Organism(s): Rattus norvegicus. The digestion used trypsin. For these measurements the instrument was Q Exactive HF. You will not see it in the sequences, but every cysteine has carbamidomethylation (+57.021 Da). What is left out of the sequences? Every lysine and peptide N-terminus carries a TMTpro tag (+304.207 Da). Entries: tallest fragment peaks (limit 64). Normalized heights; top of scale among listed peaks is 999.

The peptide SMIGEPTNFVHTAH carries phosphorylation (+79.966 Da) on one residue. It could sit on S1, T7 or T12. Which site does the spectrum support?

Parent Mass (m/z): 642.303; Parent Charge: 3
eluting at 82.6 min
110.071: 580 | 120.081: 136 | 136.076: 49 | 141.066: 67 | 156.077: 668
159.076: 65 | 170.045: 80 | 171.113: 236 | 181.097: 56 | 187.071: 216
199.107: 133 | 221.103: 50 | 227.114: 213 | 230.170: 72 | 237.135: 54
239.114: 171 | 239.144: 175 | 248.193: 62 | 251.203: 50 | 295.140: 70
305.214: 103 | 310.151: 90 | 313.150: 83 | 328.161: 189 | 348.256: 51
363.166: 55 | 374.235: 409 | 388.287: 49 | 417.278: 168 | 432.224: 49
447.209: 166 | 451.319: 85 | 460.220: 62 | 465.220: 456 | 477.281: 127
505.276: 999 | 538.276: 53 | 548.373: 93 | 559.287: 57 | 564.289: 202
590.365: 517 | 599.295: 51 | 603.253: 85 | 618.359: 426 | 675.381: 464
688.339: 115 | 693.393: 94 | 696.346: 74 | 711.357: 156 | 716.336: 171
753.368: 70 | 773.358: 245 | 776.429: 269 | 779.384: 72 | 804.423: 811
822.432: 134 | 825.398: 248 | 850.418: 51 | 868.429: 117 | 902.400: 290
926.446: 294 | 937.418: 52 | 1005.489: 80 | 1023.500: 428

Site assignment: S1 (S[Phospho]MIGEPTNFVHTAH). For b5 at 902.400, y8 at 926.446 and y9 at 1023.500, S1 gives a match and placement on T7 gives none. The modification must be on S1, not on T12, to fit y4 at 465.220, y8 at 926.446 and y9 at 1023.500.

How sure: 99%
Annotation: 156.08: y1, 227.11: y2, 328.16: y3, 465.22: y4, 564.29: y5, 711.36: y6, 825.40: y7, 926.45: y8, 1023.50: y9, 603.25: b2, 716.34: b3, 773.36: b4, 902.40: b5, 310.15: y3-H2O, 447.21: y4-H2O, 1005.49: y9-H2O, 505.28: b2-H3PO4, 618.36: b3-H3PO4, 675.38: b4-H3PO4, 804.42: b5-H3PO4, 688.34: a3, 159.08: GE-CO internal, 171.11: IG internal, 181.10: PT-H2O internal, 187.07: GE internal, 199.11: PT internal, 221.10: HT-H2O internal, 237.14: VH internal, 239.11: HT internal, 295.14: PTN-H2O internal, 313.15: PTN internal, 363.17: TNF internal, 460.22: PTNF internal, 559.29: PTNFV internal, 696.35: PTNFVH internal, 110.07: imm H, 120.08: imm F, 305.21: cleaved tag